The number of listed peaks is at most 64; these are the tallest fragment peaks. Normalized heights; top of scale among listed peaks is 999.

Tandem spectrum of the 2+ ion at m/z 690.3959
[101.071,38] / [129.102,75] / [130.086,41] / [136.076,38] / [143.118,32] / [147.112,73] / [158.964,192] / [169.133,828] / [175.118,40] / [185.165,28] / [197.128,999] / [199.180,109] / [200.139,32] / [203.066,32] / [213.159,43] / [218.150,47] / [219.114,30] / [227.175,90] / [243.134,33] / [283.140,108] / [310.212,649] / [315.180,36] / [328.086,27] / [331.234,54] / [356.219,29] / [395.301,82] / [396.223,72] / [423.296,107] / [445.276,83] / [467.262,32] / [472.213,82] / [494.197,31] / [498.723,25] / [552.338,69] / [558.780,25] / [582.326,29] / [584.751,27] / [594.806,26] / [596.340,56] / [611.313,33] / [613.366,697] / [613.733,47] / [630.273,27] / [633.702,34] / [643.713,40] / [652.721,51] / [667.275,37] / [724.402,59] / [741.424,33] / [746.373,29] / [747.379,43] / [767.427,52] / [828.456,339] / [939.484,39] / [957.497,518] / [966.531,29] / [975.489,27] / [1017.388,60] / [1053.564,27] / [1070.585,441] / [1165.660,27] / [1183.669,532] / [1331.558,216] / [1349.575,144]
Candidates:
1. PVLLESQPANLAK (0.99)
Modified residues: none
Chemical formula: C62H106N16O19
Calculated monoisotopic mass: 1378.7820 Da
Explained intensity: 81%
Backbone bonds with an ion: 10 of 12
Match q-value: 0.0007
Source protein: Putative Copper resistance D domain protein (NCAV_1576, A0A2K5ASY5)
Location: 31-43
Organism: Candidatus Nitrosocaldus
Neutral mass: 1378.777 Da
Stretches of unproven order: P1-V2, P8-A9
Annotated peaks:
[101.071,38] = immonium Q / [129.102,75] = y(1)-H2O / [130.086,41] = y(1)-NH3 / [136.076,38] = ? / [143.118,32] = ? / [147.112,73] = y(1) / [158.964,192] = ? / [169.133,828] = a(2) / [175.118,40] = ? / [185.165,28] = int(VL-CO) / [197.128,999] = b(2) / [199.180,109] = int(LL-CO) / [200.139,32] = y(2)-H2O / [203.066,32] = ? / [213.159,43] = int(VL) / [218.150,47] = y(2) / [219.114,30] = ? / [227.175,90] = int(LL) / [243.134,33] = int(LE) / [283.140,108] = int(PAN) / [310.212,649] = b(3) / [315.180,36] = ? / [328.086,27] = ? / [331.234,54] = y(3) / [356.219,29] = int(LLE) / [395.301,82] = a(4) / [396.223,72] = int(PANL) / [423.296,107] = b(4) / [445.276,83] = y(4) / [467.262,32] = int(PANLA) / [472.213,82] = ? / [494.197,31] = ? / [498.723,25] = ? / [552.338,69] = b(5) / [558.780,25] = ? / [582.326,29] = ? / [584.751,27] = ? / [594.806,26] = ? / [596.340,56] = y(6)-NH3 / [611.313,33] = ? / [613.366,697] = y(6) / [613.733,47] = ? / [630.273,27] = ? / [633.702,34] = ? / [643.713,40] = ? / [652.721,51] = ? / [667.275,37] = ? / [724.402,59] = y(7)-NH3 / [741.424,33] = y(7) / [746.373,29] = ? / [747.379,43] = ? / [767.427,52] = b(7) / [828.456,339] = y(8) / [939.484,39] = y(9)-H2O / [957.497,518] = y(9) / [966.531,29] = ? / [975.489,27] = ? / [1017.388,60] = ? / [1053.564,27] = y(10)-NH3 / [1070.585,441] = y(10) / [1165.660,27] = y(11)-H2O / [1183.669,532] = y(11) / [1331.558,216] = ? / [1349.575,144] = ?

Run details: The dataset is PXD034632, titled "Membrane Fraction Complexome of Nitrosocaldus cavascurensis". The sample is from Candidatus Nitrosocaldus cavascurensis. Enzymatic digestion was performed using trypsin. Acquired on Q Exactive HF. The peak lists were processed by MaxQuant, which moves fragments of known charge to their 1+ m/z.